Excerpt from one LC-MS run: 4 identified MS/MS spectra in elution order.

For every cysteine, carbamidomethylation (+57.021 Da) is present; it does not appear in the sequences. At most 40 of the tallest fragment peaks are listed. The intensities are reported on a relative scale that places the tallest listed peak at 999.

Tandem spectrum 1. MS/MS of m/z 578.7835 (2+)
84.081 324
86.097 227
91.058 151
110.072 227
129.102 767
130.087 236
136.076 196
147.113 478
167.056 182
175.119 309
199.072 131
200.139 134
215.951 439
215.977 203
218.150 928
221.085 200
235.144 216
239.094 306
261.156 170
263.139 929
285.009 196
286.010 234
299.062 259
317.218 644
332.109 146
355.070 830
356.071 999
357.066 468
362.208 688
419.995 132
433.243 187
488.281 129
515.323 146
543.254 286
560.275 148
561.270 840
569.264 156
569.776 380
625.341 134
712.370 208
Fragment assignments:
147.113	y1
261.156	y2
488.281	y4
625.341	y5
712.370	y6
332.109	b3
129.102	y1-H2O
130.087	y1-NH3
199.072	b2-H2O
569.776	parent-H2O^2
84.081	Imm-K-NH3
86.097	Imm-L/I
110.072	Imm-H
Ranked matches:
1. ESDLSHVQNK (prob. 99%)
Modified residues: none | Formula: C47H77N15O19 | Mass error: +0.4 ppm | Matched intensity: 25% | Order not fixed by the main ion series: E1-D3, V7-Q8

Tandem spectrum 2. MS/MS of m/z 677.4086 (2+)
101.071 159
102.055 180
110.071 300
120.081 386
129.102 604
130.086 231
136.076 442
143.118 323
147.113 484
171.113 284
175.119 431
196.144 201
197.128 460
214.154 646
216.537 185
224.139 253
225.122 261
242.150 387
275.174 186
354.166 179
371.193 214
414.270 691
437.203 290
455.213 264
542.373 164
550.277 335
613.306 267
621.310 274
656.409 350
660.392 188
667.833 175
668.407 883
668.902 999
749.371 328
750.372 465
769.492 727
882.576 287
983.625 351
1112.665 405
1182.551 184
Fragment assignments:
147.113	y1
414.270	y4
656.409	y6
769.492	y7
882.576	y8
983.625	y9
1112.665	y10
242.150	b2
371.193	b3
129.102	y1-H2O
130.086	y1-NH3
224.139	b2-H2O
225.122	b2-NH3
354.166	b3-NH3
455.213	b4-NH3
101.071	a1
214.154	a2
668.407	parent-H2O^2
143.118	internal GL-CO
171.113	internal GL
102.055	Imm-E
Ranked matches:
1. QLETILNKPGLK (prob. 99%)
Modified residues: none | Formula: C61H108N16O18 | Mass error: -0.1 ppm | Matched intensity: 57% | Order not fixed by the main ion series: Q1-L2, N7-K8, P9-L11

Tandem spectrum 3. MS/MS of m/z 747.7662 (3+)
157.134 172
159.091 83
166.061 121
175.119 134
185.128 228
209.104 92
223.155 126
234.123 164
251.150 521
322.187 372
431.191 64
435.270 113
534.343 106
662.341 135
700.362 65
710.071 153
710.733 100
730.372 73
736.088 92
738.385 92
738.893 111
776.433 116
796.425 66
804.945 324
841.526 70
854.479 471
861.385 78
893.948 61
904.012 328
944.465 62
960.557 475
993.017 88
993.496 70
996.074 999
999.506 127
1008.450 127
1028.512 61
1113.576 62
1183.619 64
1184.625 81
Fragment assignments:
175.119	y1
841.526	y7
776.433	y14^2
804.945	y15^2
854.479	y16^2
904.012	y17^2
960.557	y18^2
996.074	y19^2
710.071	y20^3
251.150	b2
322.187	b3
435.270	b4
534.343	b5
796.425	y15-NH3^2
223.155	a2
157.134	internal AL-CO
185.128	internal AL
209.104	internal HA
Ranked matches:
1. LHALVVGPGLGRDDLLLNNVR (prob. 90%)
Modified residues: none | Formula: C99H169N31O28 | Mass error: +0.6 ppm | Matched intensity: 71% | Order not fixed by the main ion series: P8-D14, L15-V20

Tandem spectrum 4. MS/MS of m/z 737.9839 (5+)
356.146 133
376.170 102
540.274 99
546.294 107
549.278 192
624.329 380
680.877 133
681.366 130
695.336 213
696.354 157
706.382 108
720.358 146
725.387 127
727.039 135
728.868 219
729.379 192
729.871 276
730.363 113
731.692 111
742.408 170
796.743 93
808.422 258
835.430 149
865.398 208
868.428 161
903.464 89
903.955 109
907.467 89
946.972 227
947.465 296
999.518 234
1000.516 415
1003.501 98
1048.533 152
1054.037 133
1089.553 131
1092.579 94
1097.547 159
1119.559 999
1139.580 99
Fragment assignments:
695.336	y6
808.422	y7
1092.579	y10
903.464	y17^2
946.972	y18^2
1003.501	y19^2
1054.037	y20^2
1089.553	y21^2
742.408	b7
1097.547	b10
549.278	b10^2
1119.559	b22^2
624.329	b6-NH3
725.387	b7-NH3
540.274	b10-H2O^2
696.354	b13-H2O^2
356.146	internal PEE
Ranked matches:
1. QSKPVTTPEEIAQVATISANGDKDIGNIISDAM[Oxidation]KK (prob. 90%)
Modified residues: oxidation on M33 | Formula: C156H265N43O57S | Mass error: -1.3 ppm | Matched intensity: 49% | Order not fixed by the main ion series: Q1-T7, P8-E10, I11-V14, A19-D22, K23-I25, G26-I28, S30-K35

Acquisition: Sample origin: Mus musculus. Sample details: strain: C57BL/6; material: jejunum enterocytes. The digest was prepared with trypsin. Precursor fragmentation: HCD.